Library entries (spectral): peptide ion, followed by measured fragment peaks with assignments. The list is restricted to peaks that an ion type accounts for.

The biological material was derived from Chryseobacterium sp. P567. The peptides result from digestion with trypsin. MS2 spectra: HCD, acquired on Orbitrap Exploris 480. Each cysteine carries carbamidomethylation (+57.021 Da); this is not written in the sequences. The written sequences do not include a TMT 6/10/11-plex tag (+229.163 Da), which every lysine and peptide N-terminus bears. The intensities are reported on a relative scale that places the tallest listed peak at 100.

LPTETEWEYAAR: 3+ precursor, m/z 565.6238
136.0755 (26.15) "imm Y"; 158.0922 (10.71) "y1-NH3"; 159.0916 (100.00) "imm W"; 175.1188 (39.16) "y1"
203.1025 (6.77) "int TE-CO"; 213.0870 (12.60) "int TE-H2O"; 229.1296 (9.72) "y2-NH3"; 230.1701 (40.19) "intact tag"
231.0975 (6.95) "int TE"; 246.1558 (10.19) "y2"; 288.1342 (6.31) "int EW-CO"; 300.1676 (5.55) "y3-NH3"
315.2594 (18.14) "a1"; 316.1291 (10.98) "int EW"; 317.1930 (19.91) "y3"; 343.2542 (72.71) "b1"
389.6795 (8.04) "y6-NH3 2+"; 480.2565 (73.05) "y4"; 513.3604 (5.69) "a3"; 523.3444 (25.20) "b3-H2O"
541.3546 (37.62) "b3"; 591.2879 (10.74) "y5-H2O"; 609.2987 (68.12) "y5"; 642.4031 (10.93) "a4"
670.3970 (56.35) "b4"; 753.4348 (26.83) "b5-H2O"; 771.4442 (22.23) "b5"; 795.3772 (73.73) "y6"
882.4749 (7.87) "b6-H2O"; 900.4861 (42.48) "b6"; 906.4115 (6.23) "y7-H2O"; 924.4199 (14.48) "y7"
1025.4634 (7.10) "y8"
Estimated confidence: secure, 99%